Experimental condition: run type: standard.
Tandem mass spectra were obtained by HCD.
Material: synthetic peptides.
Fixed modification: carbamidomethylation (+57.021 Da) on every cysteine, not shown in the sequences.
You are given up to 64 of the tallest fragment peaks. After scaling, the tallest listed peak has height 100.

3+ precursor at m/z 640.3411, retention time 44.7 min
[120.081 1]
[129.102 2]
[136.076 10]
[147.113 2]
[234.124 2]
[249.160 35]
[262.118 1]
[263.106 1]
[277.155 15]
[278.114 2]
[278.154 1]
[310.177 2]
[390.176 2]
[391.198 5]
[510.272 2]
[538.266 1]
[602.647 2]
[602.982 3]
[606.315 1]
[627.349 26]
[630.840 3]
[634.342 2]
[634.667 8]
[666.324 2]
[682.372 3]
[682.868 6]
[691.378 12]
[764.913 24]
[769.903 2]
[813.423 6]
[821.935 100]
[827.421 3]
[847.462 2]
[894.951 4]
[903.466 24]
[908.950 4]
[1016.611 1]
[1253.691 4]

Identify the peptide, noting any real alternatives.
LYNFQPFLTRTEVYK
How sure: 99%
Not ruled out: -

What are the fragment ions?
y1 at 147.113, y2 at 310.177, y10 at 1253.691, y10++ at 627.349, y12++ at 764.913, y13++ at 821.935, y14++ at 903.466, y14+++ at 602.647, b2 at 277.155, b3 at 391.198, b4 at 538.266, b5 at 666.324, y1-H2O at 129.102, y11-NH3++ at 682.868, y13-NH3++ at 813.423, y14-NH3++ at 894.951, a2 at 249.160, a4 at 510.272, p-H2O+++ at 634.342, p-NH3+++ at 634.667, internal NF-CO at 234.124, internal NF at 262.118, internal YN at 278.114, internal NFQ at 390.176, Imm-F at 120.081, Imm-Y at 136.076, y14+++ isotope at 602.982